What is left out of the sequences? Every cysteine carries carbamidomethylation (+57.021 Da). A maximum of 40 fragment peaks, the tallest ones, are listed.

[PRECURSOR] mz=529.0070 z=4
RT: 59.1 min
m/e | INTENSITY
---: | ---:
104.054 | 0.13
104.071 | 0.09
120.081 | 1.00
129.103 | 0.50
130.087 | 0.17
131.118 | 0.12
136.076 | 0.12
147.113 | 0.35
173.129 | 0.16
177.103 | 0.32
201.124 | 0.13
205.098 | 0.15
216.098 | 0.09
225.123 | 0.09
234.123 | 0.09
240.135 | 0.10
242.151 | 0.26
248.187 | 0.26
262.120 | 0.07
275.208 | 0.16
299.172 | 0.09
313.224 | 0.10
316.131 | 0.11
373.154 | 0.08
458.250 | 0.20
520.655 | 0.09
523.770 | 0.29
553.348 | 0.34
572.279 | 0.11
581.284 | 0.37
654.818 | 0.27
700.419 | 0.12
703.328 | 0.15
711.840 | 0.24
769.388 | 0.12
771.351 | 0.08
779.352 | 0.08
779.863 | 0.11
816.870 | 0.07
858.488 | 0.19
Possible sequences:
- IQGFGSTNFDMPREEEKK [confident, 99%]
PTMs: none
Chemical formula: C91H141N25O31S
Theoretical neutral mass: 2111.9946 Da
Precursor error: +2.0 ppm
Matched intensity: 69%
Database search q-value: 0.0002
Taxon: Marchantia polymorpha
What each peak is: {"Imm-F": 120.081, "y1-H2O": 129.103, "y9++": 581.284, "y1": 147.113, "internal GF-CO": 177.103, "y8++": 523.770, "y10++": 654.818, "b2": 242.151, "y11++": 711.840, "y7++": 458.250, "y1-NH3": 130.087, "y2": 275.208, "internal GF": 205.098, "y11-NH3++": 703.328, "Imm-M": 104.054, "internal PREEEK": 769.388, "b6-H2O": 572.279, "internal NF-CO": 234.123, "b3": 299.172, "b2-NH3": 225.123, "internal TN": 216.098, "internal NF": 262.120}

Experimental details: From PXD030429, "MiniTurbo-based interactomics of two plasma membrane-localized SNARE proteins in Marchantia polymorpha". Taxonomy: Marchantia polymorpha. The protein sample was treated with trypsin for digestion. Spectra from Q Exactive, fragmentation method HCD.